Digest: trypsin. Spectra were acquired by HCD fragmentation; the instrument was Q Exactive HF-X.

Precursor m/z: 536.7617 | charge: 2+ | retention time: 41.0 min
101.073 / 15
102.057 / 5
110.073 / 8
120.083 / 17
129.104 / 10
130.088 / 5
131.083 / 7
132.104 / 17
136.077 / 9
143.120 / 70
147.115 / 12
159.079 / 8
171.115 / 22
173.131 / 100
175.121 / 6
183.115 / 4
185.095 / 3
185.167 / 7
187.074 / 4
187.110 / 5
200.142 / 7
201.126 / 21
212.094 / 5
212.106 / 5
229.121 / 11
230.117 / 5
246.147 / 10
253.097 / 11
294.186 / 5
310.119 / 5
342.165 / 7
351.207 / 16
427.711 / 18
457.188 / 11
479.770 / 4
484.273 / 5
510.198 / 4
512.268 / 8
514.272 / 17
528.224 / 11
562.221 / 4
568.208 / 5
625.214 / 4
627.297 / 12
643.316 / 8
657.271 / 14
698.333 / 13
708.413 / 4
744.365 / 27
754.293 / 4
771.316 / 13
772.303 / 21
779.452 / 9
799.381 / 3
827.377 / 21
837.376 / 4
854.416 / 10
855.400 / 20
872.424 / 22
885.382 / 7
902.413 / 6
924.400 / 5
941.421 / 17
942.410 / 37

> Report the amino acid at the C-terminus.
L/I, leucine or isoleucine.

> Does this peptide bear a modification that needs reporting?
No modifications to list.

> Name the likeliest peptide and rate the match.
AVFGHDAENI
Reliability: near certain

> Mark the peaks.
{"132.104": "y_1", "246.147": "y_2", "902.413": "y_8", "171.115": "b_2", "512.268": "b_5", "627.297": "b_6", "698.333": "b_7", "827.377": "b_8", "941.421": "b_9", "229.121": "y_2-17", "885.382": "y_8-17", "924.400": "b_9-17", "143.120": "a_2", "484.273": "a_5", "799.381": "a_8", "310.119": "int. GHD", "457.188": "int. FGHD", "102.057": "E immonium", "110.073": "H immonium", "120.083": "F immonium"}
Probably mixed in: SLQTEYGFK (2+), giving y_1 147.115, b_2 201.126, y_2 294.186, y_3 351.207, y_4 514.272, y_5 643.316, y_6 744.365, y_7 872.424